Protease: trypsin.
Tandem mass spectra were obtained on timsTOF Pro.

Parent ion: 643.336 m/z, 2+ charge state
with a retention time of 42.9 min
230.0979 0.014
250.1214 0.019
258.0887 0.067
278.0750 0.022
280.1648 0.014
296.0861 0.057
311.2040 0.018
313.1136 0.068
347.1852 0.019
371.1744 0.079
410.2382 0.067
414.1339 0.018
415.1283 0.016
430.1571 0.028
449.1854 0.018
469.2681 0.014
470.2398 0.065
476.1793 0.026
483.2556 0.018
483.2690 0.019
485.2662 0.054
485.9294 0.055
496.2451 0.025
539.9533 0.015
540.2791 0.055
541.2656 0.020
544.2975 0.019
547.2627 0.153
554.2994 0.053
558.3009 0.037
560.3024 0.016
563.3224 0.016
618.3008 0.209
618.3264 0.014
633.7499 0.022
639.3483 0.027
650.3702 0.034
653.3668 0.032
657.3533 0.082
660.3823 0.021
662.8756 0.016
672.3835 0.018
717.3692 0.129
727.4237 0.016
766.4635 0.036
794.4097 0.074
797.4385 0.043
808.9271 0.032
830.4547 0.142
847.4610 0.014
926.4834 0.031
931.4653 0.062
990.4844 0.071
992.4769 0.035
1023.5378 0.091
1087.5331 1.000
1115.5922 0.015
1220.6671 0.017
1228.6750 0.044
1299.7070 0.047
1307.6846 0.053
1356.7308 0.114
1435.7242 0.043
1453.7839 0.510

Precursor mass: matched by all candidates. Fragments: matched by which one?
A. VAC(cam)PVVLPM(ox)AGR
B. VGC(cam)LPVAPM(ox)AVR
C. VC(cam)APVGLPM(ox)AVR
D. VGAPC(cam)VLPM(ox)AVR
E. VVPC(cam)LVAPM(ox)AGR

E. Number of matched b and y ions: 2 for A, 1 for B, 1 for C, 1 for D and 6 for E.

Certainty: 0.99
Ions assigned: y5 547.2627; y6 618.3008; y7 717.3692; y8 830.4547; y9 990.4844; y10 1087.5331; y5-CH4SO 483.2690; y6-CH4SO 554.2994; y7-CH4SO 653.3668; y9-CH4SO 926.4834; y10-CH4SO 1023.5378; b6-H2O 650.3702; internal-PC(cam) 258.0887; internal-PC(cam)L 371.1744; internal-VPC(cam)L 470.2398